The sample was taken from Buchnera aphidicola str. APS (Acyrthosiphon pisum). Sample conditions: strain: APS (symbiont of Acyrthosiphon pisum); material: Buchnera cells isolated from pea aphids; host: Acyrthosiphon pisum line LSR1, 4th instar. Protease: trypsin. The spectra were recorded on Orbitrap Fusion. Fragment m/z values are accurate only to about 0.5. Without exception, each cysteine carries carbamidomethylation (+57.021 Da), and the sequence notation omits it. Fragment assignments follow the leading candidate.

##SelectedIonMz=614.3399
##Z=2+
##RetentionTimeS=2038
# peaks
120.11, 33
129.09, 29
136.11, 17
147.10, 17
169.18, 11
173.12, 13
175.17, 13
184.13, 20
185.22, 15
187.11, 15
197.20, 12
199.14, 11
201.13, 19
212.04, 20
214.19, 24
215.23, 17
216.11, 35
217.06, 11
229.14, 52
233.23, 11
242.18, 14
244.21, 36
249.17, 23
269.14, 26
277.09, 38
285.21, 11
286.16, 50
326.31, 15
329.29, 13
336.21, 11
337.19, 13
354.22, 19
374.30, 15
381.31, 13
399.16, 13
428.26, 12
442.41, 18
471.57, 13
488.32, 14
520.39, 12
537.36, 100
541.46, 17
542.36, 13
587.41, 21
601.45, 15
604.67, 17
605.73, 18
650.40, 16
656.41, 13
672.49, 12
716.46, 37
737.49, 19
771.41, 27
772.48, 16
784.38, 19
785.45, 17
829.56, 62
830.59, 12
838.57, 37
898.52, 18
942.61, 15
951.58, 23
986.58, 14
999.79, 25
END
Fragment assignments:
  147.10 y1
  374.30 y3
  488.32 y4
  601.45 y5
  716.46 y6
  829.56 y7
  942.61 y8
  999.79 y9
  229.14 b2
  286.16 b3
  399.16 b4
  212.04 b2-NH3
  269.14 b3-NH3
  381.31 b4-H2O
  951.58 b9-NH3
  201.13 a2
  830.59 y7 iso1
Proposed peptides:
1. NNGIIDLNNLK	almost certain
Molecular formula: C52H90N16O18 | Error: +2.7 ppm | Matched intensity: 32% | Backbone bonds with an ion: 8 of 10 | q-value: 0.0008 | Protein match: Cysteine desulfurase IscS (iscS, P57657) | Order taken from the database: N9-L10